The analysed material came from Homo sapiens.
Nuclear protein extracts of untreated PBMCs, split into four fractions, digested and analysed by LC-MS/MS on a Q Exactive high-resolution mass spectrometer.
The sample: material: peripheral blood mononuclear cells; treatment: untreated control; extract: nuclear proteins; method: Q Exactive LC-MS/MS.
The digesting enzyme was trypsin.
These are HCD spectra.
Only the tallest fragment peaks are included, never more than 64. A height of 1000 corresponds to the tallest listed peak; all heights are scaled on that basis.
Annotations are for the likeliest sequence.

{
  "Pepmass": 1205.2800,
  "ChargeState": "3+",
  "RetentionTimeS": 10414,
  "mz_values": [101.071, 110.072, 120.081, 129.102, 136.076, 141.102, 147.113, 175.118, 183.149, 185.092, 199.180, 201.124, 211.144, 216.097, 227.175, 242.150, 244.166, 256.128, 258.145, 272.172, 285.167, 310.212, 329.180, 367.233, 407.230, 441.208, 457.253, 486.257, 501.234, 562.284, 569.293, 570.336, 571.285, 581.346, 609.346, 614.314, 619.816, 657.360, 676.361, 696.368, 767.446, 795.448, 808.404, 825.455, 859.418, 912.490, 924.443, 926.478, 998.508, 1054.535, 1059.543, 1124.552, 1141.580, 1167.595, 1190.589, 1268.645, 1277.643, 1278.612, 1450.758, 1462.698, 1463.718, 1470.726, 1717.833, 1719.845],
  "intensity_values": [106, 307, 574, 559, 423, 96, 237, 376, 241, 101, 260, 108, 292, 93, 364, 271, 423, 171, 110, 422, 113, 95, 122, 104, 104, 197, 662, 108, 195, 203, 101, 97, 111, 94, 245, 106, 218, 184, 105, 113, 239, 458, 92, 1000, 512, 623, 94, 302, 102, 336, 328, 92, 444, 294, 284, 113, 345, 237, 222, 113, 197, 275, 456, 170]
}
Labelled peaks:
ion	m/z
y1	175.118
y2	272.172
y4	457.253
y5	570.336
y6	657.360
y8	825.455
y9	912.490
y10	1059.543
y11	1190.589
y12	1277.643
y14	1462.698
y17	1717.833
y17++	859.418
b2	285.167
b5	609.346
b6	696.368
b7	795.448
b8	926.478
b9	1054.535
b10	1141.580
b10++	571.285
b11++	619.816
b12++	676.361
b13	1450.758
b34++	1719.845
b10-NH3	1124.552
b10-H2O++	562.284
b25-H2O++	1268.645
a5	581.346
a7	767.446
internal-PL-CO	183.149
internal-SP	185.092
internal-IS	201.124
internal-PL	211.144
internal-QS	216.097
internal-TPG	256.128
internal-GVT	258.145
internal-PLV	310.212
internal-ASIG	329.180
internal-PLVG	367.233
internal-PGTGQ	441.208
immonium Q	101.071
immonium F	120.081
Peptide call: RQPNISVMQSPLVGVTSTPGTGQSMFSPASIGQPR as its M+1 isotope
Match confidence: very likely, 90%
Mods: none | Chemical formula: C154H254N46O50S2 | Theoretical neutral mass: 3611.8188 Da | Intensity explained: 70% | Species: Homo sapiens | Order taken from the database: R1-Q2, P3-I5, G14-T18, P19-T21, G22-Q23, P28-A29, G32-Q33